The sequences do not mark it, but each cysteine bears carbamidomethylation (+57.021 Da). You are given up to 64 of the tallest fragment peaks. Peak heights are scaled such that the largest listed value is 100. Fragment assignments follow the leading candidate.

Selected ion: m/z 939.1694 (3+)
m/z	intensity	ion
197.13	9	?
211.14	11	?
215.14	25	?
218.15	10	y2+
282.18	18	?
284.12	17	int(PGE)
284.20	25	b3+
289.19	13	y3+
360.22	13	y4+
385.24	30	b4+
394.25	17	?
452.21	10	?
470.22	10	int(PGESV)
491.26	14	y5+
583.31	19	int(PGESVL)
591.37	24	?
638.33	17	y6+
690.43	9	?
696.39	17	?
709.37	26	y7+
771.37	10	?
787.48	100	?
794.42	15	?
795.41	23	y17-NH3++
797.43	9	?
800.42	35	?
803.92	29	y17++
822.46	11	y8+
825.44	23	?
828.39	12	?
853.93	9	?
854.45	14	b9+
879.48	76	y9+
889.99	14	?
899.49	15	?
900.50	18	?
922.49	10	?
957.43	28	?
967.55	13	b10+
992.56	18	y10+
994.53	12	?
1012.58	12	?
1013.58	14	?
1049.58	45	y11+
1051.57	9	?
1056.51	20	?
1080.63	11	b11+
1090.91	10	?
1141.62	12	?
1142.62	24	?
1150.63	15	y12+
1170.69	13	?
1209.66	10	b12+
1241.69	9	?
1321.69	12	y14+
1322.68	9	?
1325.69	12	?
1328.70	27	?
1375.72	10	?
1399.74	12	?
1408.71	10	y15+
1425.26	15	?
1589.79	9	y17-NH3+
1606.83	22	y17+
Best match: GLITPGESVLIEPTSGNTGIGLAFMAAAK
Assignment confidence: very strong
Modified residues: none | Precursor mass error: +0.9 ppm | Observed mass: 2814.486 Da | Order taken from the database: G1-I3, P5-V9, P13-T14, G16-N17, A28-K29

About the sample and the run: Protease for the digest: trypsin. The mass spectrometer used for acquisition was Q Exactive HF.